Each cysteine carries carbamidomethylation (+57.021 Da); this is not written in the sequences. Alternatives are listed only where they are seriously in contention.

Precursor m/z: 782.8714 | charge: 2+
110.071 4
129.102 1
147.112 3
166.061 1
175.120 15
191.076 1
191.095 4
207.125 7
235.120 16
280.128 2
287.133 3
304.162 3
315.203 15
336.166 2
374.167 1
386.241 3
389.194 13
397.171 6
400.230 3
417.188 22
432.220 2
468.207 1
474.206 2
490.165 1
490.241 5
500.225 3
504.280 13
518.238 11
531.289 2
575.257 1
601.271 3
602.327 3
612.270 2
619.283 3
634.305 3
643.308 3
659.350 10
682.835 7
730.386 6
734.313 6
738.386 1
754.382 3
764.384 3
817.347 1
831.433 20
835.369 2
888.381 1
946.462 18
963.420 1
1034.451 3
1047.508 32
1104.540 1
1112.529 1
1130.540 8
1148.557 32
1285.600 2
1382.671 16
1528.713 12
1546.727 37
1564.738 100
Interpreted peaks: 110.071 H immonium | 175.120 y1 | 207.125 int PH-CO | 235.120 int PH | 280.128 b3 | 287.133 y2-NH3 | 304.162 y2 | 336.166 int PHT | 389.194 a4 | 417.188 b4 | 432.220 y3 | 490.241 a5 | 500.225 b5-H2O | 518.238 b5 | 531.289 y4 | 601.271 b6-H2O | 602.327 y5 | 619.283 b6 | 634.305 y12-H2O++ | 643.308 y12++ | 659.350 y6 | 682.835 y13-H2O++ | 730.386 y7 | 734.313 b7 | 817.347 b8-H2O | 831.433 y8 | 835.369 b8 | 888.381 b9-H2O | 946.462 y9 | 963.420 b10 | 1034.451 b11 | 1047.508 y10 | 1130.540 y11-H2O | 1148.557 y11 | 1285.600 y12 | 1382.671 y13 | 1564.738 p
Assignment: (-17.03)-QAPHTTDTAGAVQER 99%
Calculated monoisotopic mass: 1563.7277 Da; Mass error: +0.3 ppm; Explained intensity: 77%; Cleavages seen: 13 of 14; From protein: Chaplin domain-containing protein (SRIMR7_33170, A0ABY3Z9N9); Location: 206-220; Taxon: Streptomyces rimosus; Precursor neutral mass: 1563.728 Da

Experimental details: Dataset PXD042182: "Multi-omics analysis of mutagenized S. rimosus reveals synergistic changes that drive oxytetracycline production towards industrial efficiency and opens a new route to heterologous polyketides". The sample derives from Streptomyces rimosus subsp. rimosus. Sample conditions: material: cells. Protease used: trypsin. Mass spectrometer: Q Exactive HF. The software merged each recognised isotope cluster into one peak at charge 1.